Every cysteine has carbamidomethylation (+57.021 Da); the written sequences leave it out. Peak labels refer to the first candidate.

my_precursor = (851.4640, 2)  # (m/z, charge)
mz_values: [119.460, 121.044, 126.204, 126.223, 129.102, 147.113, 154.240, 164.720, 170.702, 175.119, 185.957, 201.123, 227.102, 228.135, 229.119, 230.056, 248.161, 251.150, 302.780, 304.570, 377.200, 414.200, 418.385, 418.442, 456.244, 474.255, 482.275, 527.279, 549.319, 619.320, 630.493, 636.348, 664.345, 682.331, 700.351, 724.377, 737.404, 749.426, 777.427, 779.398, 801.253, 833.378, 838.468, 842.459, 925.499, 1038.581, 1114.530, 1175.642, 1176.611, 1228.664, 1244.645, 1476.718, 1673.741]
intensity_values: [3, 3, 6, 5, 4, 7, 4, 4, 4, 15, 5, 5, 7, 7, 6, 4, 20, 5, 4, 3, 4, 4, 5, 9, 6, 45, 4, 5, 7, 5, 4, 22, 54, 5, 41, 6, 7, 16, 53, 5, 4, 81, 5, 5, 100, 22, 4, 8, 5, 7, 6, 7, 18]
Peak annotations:
147.11  y(1) +K
248.16  y(2) +T
377.20  y(3) +E
474.26  y(4) +P
700.35  y(6) +PE
925.50  y(8) +PK
1038.58  y(9) +I
1175.64  y(10) +H
737.40  y(13) 2+ +LNA
229.12  b(2) +LD
456.24  b(4) +LN
527.28  b(5) +A
664.35  b(6) +H
777.43  b(7) +I
1228.66  b(11)
129.10  y(1)-H2O
682.33  y(6)-H2O
201.12  a(2)
636.35  a(6)
749.43  a(7)
842.46  precursor-H2O 2+
227.10  internal PE
228.14  internal LN
251.15  internal HI
414.20  internal DLNA
Interpretation: LDLNAHIPKPEPETK (confidence 0.99)
Modified residues: none
Formula: C76H124N20O24
Precursor error: +2.2 ppm
Intensity explained: 66%
Bonds covered: 10 of 14
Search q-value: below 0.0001
Precursor neutral mass: 1700.913 Da
Stretches of unproven order: L1-D2, L3-N4, P8-K9, P10-E11

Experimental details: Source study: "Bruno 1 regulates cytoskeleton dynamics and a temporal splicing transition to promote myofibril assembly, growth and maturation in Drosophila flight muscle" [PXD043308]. The origin of the sample is Drosophila melanogaster. Recorded for this sample: material: flight muscle. Digestion protease: trypsin. Data were collected with HCD fragmentation on Q Exactive HF.